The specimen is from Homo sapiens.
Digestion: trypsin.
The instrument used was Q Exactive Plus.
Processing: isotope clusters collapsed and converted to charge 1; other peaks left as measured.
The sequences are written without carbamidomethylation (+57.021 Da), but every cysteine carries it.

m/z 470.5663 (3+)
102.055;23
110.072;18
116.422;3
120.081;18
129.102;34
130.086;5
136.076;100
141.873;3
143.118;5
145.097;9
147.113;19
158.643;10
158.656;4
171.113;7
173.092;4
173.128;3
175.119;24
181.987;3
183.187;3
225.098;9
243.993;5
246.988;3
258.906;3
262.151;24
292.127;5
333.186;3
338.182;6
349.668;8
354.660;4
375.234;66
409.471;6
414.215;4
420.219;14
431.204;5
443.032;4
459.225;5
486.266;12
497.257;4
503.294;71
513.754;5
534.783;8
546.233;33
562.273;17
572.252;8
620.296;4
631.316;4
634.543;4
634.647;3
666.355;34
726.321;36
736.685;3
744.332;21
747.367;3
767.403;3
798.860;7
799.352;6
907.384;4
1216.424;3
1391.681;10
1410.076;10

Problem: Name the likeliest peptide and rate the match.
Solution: ERMEPTYQLSR
Conf.: very strong

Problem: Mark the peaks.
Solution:
ion	m/z
y1 +R	175.12
y2 +S	262.15
y3 +L	375.23
y4 +Q	503.29
y5 +Y	666.36
y6 +T	767.40
y8 2+ +EP	497.26
b4	546.23
b6 +PT	744.33
y4-NH3	486.27
b6-H2O	726.32
a1	102.06
internal YQ	292.13
immonium Y	136.08

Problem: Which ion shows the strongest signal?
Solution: m/z 136.076, ion immonium Y, the immonium ion of tyrosine.

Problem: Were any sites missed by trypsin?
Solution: n = 1; after R2.

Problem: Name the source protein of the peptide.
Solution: Syntaxin-binding protein 2 (STXBP2, Q15833), residues 464 to 474.

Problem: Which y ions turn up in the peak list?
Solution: y1, y2, y3, y4, y5, y6 and y8.